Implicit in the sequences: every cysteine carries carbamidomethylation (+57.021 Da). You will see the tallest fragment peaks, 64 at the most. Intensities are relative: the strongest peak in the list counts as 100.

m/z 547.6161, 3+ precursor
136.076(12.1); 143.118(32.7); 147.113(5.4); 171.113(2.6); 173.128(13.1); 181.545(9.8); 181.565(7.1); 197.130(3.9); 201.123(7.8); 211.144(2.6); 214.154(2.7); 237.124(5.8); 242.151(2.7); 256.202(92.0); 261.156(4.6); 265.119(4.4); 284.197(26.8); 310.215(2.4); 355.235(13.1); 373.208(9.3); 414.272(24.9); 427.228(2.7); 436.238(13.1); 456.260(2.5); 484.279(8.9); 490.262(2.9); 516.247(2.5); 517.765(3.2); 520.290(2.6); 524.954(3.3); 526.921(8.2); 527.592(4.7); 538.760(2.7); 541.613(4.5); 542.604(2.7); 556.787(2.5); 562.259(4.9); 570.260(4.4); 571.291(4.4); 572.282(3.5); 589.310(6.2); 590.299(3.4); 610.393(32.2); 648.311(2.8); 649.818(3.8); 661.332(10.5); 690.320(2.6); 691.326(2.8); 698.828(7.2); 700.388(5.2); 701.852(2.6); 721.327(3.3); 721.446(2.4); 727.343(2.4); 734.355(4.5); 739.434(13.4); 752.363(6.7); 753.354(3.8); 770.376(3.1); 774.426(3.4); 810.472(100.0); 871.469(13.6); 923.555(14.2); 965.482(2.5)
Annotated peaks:
ion	m/z
imm. Y	136.076
y1	147.113
a2	214.154
b2	242.151
y7-H2O(2+)	427.228
y7(2+)	436.238
y8(2+)	517.765
parent-H2O(3+)	541.613
y4	562.259
b5-H2O	589.310
y10(2+)	649.818
y5	661.332
b6-H2O	752.363
b6-NH3	753.354
b6	770.376
y6	774.426
y7	871.469
Possible peptides:
1) QLTYTYPLVYDHK (prob. 99%)
Elemental formula: C78H113N17O22 | Calculated mass: 1639.8246 Da | Error: +1.1 ppm | Share of listed intensity explained: 16% | Bonds covered: 8 of 12 | Neutral mass: 1639.826 Da

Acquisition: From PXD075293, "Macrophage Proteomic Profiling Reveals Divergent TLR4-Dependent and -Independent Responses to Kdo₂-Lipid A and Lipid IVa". Sample: Mus musculus. The sample: strain: immortalized bone-marrow-derived macrophages (iBMDM); material: cells; genotype: wild type; treatment: Pam3CSK4 priming then transfected Kdo2-lipid A (double stimulation); time: 6 h priming then 24 h transfection. The peptides result from digestion with trypsin. Spectra from LTQ Orbitrap Elite, fragmentation method HCD.